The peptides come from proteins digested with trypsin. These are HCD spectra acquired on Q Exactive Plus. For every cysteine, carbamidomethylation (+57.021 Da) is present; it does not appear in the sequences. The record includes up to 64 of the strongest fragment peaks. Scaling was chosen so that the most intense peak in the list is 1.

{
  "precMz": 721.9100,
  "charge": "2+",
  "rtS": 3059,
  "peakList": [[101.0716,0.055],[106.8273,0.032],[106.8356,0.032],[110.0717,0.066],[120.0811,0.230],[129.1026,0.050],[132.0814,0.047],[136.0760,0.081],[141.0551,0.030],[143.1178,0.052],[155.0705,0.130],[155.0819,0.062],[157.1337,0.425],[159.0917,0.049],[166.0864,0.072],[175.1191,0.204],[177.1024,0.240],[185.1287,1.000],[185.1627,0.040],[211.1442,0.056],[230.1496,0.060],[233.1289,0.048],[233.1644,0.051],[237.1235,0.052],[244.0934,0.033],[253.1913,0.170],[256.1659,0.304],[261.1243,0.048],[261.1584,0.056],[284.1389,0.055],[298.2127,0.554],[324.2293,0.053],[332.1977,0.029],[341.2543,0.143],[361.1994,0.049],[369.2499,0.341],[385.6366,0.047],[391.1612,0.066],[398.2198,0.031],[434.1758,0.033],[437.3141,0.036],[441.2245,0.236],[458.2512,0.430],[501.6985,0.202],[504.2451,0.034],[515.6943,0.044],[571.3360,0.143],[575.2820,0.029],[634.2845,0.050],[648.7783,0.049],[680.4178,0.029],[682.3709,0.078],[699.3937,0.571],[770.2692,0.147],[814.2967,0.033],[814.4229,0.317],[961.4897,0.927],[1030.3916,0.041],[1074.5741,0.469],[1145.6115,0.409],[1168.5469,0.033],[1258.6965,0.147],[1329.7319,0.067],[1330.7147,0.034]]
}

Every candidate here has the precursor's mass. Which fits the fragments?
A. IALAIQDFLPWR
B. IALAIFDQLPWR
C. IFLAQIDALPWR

Candidate B.

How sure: confident, 99%
Fragment annotation: Imm-Q at 101.07; Imm-F at 120.08; a(2) at 157.13; Imm-W at 159.09; y(1) at 175.12; b(2) at 185.13; int. LP at 211.14; int. IF-CO at 233.16; int. DQ at 244.09; int. ALA at 256.17; int. IF at 261.16; int. PW at 284.14; b(3) at 298.21; int. AIF at 332.20; a(4) at 341.25; y(2) at 361.20; b(4) at 369.25; int. FDQ at 391.16; y(3)-NH3 at 441.22; y(3) at 458.25; int. IFDQ at 504.25; y(4) at 571.34; y(5)-NH3 at 682.37; y(5) at 699.39; y(6) at 814.42; y(7) at 961.49; y(8) at 1074.57; y(9) at 1145.61; y(10) at 1258.70; y(11) at 1329.73